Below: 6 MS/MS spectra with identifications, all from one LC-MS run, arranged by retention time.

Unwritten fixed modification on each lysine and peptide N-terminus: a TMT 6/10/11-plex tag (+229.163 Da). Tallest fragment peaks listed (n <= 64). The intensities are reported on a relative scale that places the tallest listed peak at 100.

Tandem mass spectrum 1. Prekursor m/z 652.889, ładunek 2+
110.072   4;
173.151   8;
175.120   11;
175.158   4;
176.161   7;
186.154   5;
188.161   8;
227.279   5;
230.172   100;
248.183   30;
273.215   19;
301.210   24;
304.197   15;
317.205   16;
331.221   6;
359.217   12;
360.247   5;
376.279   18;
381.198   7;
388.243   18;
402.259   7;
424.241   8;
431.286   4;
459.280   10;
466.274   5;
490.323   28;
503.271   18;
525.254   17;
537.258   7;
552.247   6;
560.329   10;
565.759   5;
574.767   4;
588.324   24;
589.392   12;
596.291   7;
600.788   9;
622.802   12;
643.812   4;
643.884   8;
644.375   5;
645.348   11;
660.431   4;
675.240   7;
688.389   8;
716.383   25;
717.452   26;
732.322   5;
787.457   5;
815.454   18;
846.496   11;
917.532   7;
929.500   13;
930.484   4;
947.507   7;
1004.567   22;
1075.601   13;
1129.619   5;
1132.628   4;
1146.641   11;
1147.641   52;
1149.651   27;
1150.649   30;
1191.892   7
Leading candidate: ASAEGAVNK
Assignment confidence: near certain, 99%
Runners-up: -
Mods: only the fixed ones | Share of listed intensity explained: 51% | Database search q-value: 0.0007 | Peptide ends: one end was not made by the enzyme
Fragment matches: 230.172 whole tag, 273.215 a1, 301.210 b1, 360.247 a2, 376.279 y1, 388.243 b2, 431.286 a3, 459.280 b3, 490.323 y2, 560.329 a4, 588.324 b4, 589.392 y3, 643.884 p-H2O++, 644.375 p-NH3++, 645.348 b5, 660.431 y4, 688.389 a6, 716.383 b6, 717.452 y5, 787.457 a7, 815.454 b7, 846.496 y6, 917.532 y7, 929.500 b8, 1004.567 y8

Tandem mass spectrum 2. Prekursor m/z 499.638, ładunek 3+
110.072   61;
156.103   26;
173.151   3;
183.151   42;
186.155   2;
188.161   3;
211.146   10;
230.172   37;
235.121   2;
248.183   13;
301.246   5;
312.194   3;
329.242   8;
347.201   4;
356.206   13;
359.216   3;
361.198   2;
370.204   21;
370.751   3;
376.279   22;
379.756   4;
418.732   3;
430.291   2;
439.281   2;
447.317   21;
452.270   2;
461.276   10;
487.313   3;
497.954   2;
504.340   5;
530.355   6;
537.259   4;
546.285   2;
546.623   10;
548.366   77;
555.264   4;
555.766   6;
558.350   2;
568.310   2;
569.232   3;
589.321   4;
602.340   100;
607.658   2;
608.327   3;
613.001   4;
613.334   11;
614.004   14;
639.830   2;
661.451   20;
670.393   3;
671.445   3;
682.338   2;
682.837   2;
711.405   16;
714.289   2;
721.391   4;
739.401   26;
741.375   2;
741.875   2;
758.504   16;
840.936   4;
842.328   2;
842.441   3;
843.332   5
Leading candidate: VTGDHPITAK
Assignment confidence: near certain, 99%
Runners-up: -
Mods: only the fixed ones | Share of listed intensity explained: 73% | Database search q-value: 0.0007 | Peptide ends: one end was not made by the enzyme
Fragment matches: 110.072 imm(H), 183.151 internal-PI-CO, 211.146 internal-PI, 230.172 whole tag, 235.121 internal-HP, 301.246 a1, 312.194 internal-PIT, 329.242 b1, 361.198 b5-H2O++, 370.204 b5++, 370.751 y5-H2O++, 376.279 y1, 379.756 y5++, 418.732 b6++, 430.291 b2, 439.281 y6-H2O++, 447.317 y2, 487.313 b3, 530.355 y3-H2O, 548.366 y3, 602.340 b4, 661.451 y4, 711.405 a5, 721.391 b5-H2O, 739.401 b5, 758.504 y5

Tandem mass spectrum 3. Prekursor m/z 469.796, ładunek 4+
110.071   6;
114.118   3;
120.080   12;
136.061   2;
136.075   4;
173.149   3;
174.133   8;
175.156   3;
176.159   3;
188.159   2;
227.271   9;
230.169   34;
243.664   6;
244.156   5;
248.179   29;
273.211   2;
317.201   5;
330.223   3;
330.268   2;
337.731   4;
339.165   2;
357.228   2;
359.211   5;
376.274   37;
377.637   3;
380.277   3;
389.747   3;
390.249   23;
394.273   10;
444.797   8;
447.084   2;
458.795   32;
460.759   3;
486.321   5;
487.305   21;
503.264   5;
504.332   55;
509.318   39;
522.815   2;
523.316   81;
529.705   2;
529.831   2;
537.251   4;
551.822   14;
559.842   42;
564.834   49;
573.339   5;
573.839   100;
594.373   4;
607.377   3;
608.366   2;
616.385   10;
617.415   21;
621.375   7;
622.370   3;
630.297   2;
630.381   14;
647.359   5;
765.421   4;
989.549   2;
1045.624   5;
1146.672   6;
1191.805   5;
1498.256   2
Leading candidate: KSLEETIIQK
Assignment confidence: near certain, 99%
Runners-up: -
Mods: only the fixed ones | Share of listed intensity explained: 61% | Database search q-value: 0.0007 | Peptide ends: one end was not made by the enzyme
Fragment matches: 230.169 whole tag, 244.156 y2-NH3++, 337.731 b2++, 376.274 y1, 394.273 b3++, 458.795 b4++, 486.321 y2-H2O, 487.305 y2-NH3, 504.332 y2, 523.316 b5++, 564.834 b6-H2O++, 573.839 b6++, 617.415 y3, 621.375 b7-H2O++, 630.381 b7++, 1045.624 b5, 1146.672 b6

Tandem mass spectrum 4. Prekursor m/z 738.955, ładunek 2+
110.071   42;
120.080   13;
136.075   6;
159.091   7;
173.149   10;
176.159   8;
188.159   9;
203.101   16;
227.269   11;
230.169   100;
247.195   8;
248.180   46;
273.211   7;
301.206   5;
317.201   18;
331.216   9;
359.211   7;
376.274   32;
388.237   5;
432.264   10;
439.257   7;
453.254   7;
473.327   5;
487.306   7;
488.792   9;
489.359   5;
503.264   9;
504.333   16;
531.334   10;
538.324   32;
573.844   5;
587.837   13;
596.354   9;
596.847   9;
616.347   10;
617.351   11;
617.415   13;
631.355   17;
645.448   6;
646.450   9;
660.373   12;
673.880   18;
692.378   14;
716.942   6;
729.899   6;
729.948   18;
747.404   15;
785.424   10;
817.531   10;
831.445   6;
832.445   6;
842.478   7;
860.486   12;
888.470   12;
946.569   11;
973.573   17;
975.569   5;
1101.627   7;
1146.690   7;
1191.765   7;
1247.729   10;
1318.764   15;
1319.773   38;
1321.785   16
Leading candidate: TTVESLIQK
Assignment confidence: near certain, 99%
Runners-up: -
Mods: only the fixed ones | Share of listed intensity explained: 37% | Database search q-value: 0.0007 | Peptide ends: one end was not made by the enzyme
Fragment matches: 230.169 whole tag, 331.216 b1, 376.274 y1, 432.264 b2, 487.306 y2-NH3, 504.333 y2, 531.334 b3, 573.844 y8++, 617.415 y3, 660.373 b4, 729.948 p-H2O++, 747.404 b5, 817.531 y5, 842.478 b6-H2O, 860.486 b6, 946.569 y6, 973.573 b7, 1101.627 b8, 1146.690 y8

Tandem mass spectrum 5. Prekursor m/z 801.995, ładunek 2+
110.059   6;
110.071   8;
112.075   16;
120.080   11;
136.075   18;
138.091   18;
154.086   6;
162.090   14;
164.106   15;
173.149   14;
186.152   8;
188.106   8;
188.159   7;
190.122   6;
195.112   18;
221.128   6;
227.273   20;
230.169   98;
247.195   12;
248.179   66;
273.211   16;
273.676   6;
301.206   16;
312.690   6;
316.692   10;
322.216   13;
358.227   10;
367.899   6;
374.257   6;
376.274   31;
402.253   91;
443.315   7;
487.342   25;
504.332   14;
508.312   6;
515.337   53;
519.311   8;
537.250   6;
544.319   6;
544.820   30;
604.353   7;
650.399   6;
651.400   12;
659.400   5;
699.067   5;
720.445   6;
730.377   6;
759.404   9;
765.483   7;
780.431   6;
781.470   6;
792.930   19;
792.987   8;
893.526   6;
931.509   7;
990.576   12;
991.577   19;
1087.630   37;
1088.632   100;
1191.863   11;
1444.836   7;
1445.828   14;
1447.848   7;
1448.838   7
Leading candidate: ATIPPEIFQK at M+1
Assignment confidence: near certain, 99%
Runners-up: -
Mods: only the fixed ones | Share of listed intensity explained: 55%
Fragment matches: 120.080 imm(F), 230.169 whole tag, 273.211 a1, 301.206 b1, 374.257 a2, 376.274 y1, 402.253 b2, 487.342 a3, 504.332 y2, 515.337 b3, 544.319 y7++, 544.820 y7++ iso1, 651.400 y3, 893.526 y5, 990.576 y6, 991.577 y6 iso1, 1087.630 y7, 1088.632 y7 iso1

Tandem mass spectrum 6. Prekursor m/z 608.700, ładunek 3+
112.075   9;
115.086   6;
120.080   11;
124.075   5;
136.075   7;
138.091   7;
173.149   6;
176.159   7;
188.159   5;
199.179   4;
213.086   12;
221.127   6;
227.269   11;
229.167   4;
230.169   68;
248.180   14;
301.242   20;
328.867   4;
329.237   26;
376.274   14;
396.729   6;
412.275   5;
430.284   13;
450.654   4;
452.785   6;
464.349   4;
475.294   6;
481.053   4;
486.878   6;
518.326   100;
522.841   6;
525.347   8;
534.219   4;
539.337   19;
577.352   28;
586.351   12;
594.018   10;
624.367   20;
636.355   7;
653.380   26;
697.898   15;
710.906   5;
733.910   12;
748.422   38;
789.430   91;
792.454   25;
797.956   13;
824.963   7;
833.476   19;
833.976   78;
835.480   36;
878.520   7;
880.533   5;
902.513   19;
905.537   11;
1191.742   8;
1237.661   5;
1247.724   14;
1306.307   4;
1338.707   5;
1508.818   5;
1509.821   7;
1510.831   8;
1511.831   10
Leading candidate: VTFPDIIRNYK
Assignment confidence: near certain, 99%
Runners-up: -
Mods: only the fixed ones | Share of listed intensity explained: 61% | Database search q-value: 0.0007 | Peptide ends: one end was not made by the enzyme
Fragment matches: 120.080 imm(F), 136.075 imm(Y), 213.086 internal-PD, 230.169 whole tag, 301.242 a1, 329.237 b1, 376.274 y1, 396.729 y4-NH3++, 412.275 b2-H2O, 430.284 b2, 518.326 y6++, 539.337 y2, 577.352 b3, 586.351 b8++, 624.367 y8++, 636.355 y3-NH3, 653.380 y3, 697.898 y9++, 748.422 y10++, 789.430 b5, 792.454 y4-NH3, 902.513 b6, 905.537 y5-NH3, 1247.724 y8

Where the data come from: Sample from Homo sapiens. The study asks how MEK inhibition changes the repertoire of MHC-I-presented peptides in NRAS or BRAF mutant melanoma cell lines. Quantitative immunopeptidomics, with ubiquitination and protein expression profiling, compared MEK inhibitor-treated cells with controls to find upregulated tumor antigens that can then be targeted with pMHC-specific T cell engagers and antibody drug conjugates. The enzyme used for digestion was trypsin. Fragmentation: HCD; instrument: Orbitrap Exploris 480.